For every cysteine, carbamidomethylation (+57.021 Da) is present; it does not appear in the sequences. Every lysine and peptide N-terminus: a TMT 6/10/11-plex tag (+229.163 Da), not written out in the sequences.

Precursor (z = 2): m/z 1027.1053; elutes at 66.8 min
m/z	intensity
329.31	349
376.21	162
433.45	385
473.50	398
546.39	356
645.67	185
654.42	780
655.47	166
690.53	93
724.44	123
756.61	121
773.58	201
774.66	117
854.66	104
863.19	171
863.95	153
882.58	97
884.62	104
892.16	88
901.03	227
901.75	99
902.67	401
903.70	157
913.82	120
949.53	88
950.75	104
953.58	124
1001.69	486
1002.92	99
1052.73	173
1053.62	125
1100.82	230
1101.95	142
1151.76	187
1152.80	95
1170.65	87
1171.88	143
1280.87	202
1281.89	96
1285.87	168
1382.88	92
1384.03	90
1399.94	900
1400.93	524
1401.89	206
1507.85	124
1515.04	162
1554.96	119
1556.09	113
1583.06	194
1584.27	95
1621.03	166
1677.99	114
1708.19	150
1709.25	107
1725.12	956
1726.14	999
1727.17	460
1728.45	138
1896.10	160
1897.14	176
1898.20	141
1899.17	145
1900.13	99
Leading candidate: VPIDNNAVVEQVLGK - 99%
Formula: C86[13C]8H159N21[15N]2O27 | Theoretical neutral mass: 2052.1985 Da | Precursor mass error: -1.2 ppm | Matched intensity: 70% | From protein: Ribosomal protein L30 ferredoxin-like fold domain-containing protein (PCAL00307_LOCUS12608, A0A7S4E8W3) | Organism: Pelagomonas calceolata | Precursor neutral mass: 2052.196 Da | Order taken from the database: P2-I3
Fragment assignments: 1726.14 y14 isotope; 1725.12 y14; 1399.94 y11; 654.42 b4; 1400.93 y11 isotope; 1001.69 y7; 902.67 y6; 433.45 y2; 546.39 y3; 329.31 b1; 1100.82 y8; 1280.87 b10; 773.58 y5; 1151.76 b9; 645.67 y4; 1052.73 b8; 863.19 y14^2+; 1285.87 y10; 655.47 b4 isotope; 1621.03 b13; 1515.04 y12; 903.70 y6 isotope; 1171.88 y9; 1101.95 y8 isotope; 1053.62 b8 isotope; 953.58 b7; 1507.85 b12; 756.61 y5-17; 774.66 y5 isotope; 1677.99 b14; 884.62 y6-18; 882.58 b6; 1281.89 b10 isotope; 1152.80 b9 isotope; 1382.88 y11-17; 1384.03 y11-17 isotope

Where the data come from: The sample originates from Pelagomonas calceolata. Sample details: strain: CCMP1756; material: cells; medium: Aquil synthetic seawater; mixed conditions: iron replete, deplete and resupply at high and low light, day and night, plus pooled reference; fraction: 4. The digest was prepared with trypsin. The instrument in this experiment was LTQ Orbitrap Velos; ions were fragmented by CID. Fragment masses are of low resolution, good to about 0.5 m/z.